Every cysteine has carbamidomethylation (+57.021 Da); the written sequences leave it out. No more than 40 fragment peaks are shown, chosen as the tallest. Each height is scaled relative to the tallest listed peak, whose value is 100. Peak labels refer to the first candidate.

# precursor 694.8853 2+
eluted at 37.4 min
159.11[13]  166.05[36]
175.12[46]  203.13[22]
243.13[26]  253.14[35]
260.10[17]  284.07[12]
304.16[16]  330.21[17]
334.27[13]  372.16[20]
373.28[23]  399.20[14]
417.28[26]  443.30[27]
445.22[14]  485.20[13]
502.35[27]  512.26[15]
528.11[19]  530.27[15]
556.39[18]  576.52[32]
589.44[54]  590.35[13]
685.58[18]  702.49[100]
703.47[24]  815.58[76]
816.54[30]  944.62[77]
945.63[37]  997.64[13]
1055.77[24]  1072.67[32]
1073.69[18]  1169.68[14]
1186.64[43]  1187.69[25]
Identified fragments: 260.10: y2, 373.28: y3, 502.35: y4, 589.44: y5, 702.49: y6, 815.58: y7, 944.62: y8, 1072.67: y9, 1186.64: y10, 203.13: b2, 445.22: b4, 243.13: y2-NH3, 1169.68: y10-NH3, 556.39: b5-H2O, 175.12: a2, 417.28: a4, 590.35: y5 13C, 703.47: y6 13C, 816.54: y7 13C, 945.63: y8 13C, 1073.69: y9 13C, 1187.69: y10 13C
Sequences that fit:
#1 TTNQEIISELIK, 99%
Monoisotopic mass: 1387.7559 Da
Cleavages seen: 9 of 11
Precursor neutral mass: 1387.756 Da
Order not fixed by the main ion series: I11-K12

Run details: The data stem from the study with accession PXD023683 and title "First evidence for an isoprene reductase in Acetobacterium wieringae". Conditions of this sample: organism: enrichment culture (Acetobacterium wieringae and Comamonas sp.); material: cells; medium: H2/bicarbonate minimal medium; treatment: isoprene; time: 10 days. The protease used was trypsin. The mass spectrometer used was Orbitrap Fusion Lumos, with HCD as the fragmentation method. Low-resolution MS/MS; allow 0.5 m/z on fragment masses.